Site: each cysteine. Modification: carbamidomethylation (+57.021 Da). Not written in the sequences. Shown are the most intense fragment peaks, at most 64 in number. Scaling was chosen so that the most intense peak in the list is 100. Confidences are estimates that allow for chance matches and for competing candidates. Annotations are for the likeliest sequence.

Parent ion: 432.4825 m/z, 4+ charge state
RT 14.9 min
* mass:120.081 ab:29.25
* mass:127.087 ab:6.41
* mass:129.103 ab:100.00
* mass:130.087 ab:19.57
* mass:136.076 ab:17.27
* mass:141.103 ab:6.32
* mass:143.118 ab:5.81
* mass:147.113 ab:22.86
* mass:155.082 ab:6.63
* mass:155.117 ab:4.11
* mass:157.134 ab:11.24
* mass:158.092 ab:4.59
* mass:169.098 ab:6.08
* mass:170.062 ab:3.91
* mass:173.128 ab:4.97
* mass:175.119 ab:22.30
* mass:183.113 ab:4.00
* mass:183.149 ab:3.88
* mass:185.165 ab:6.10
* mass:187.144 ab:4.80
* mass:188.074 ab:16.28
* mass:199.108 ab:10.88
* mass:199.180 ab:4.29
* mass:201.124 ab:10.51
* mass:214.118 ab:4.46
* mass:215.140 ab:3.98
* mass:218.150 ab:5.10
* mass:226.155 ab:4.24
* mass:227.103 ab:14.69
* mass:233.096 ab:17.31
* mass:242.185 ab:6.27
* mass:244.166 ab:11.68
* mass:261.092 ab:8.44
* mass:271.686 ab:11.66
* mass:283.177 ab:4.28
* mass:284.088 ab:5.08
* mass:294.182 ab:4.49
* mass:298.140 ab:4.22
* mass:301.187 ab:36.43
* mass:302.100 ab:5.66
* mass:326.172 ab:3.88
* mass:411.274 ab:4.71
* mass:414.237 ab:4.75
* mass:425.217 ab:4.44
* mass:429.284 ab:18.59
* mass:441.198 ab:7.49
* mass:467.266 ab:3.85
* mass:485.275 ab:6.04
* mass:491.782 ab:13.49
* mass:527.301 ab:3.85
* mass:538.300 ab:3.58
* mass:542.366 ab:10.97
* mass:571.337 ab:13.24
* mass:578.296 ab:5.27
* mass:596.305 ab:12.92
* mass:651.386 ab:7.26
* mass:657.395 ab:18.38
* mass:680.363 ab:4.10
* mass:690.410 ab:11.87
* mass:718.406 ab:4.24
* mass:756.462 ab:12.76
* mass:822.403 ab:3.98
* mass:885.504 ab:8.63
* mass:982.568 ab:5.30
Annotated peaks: {"y1 +K": 147.113, "y2 +P": 244.166, "y3 +G": 301.187, "y4 +K": 429.284, "y5 +I": 542.366, "y5++": 271.686, "y6 +D": 657.395, "y7 +V": 756.462, "y8 +E": 885.504, "y9++ +P": 491.782, "y10++ +A": 527.301, "b2 +ME": 261.092, "y1-H2O": 129.103, "y1-NH3": 130.087, "y2-H2O": 226.155, "y3-H2O": 283.177, "y4-H2O": 411.274, "a2": 233.096, "int. EGD-H2O": 284.088, "int. APE": 298.140, "int. EGD": 302.100, "int. PEV": 326.172, "int. GDLK": 414.237, "int. PEVD": 441.198}
Ranked matches:
1. MEGDLKAPEVDIKGPK (confidence 99%)
Formula: C75H127N19O25S; Calculated monoisotopic mass: 1725.8971 Da; Precursor error: +2.2 ppm; Bonds covered: 11 of 15; Protein: Neuroblast differentiation-associated protein AHNAK (AHNAK, Q09666); Protein positions: 4026-4041

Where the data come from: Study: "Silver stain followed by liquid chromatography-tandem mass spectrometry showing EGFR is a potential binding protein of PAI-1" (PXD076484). Species of origin: Homo sapiens. Recorded for this sample: strain: Panc-1; material: pancreatic ductal adenocarcinoma cells; treatment: pull-down with bait Flag-PAI-1; extract: anti-Flag immunoprecipitate. Proteolysis was carried out with trypsin. The spectra come from Q Exactive Plus, and fragmentation was by HCD.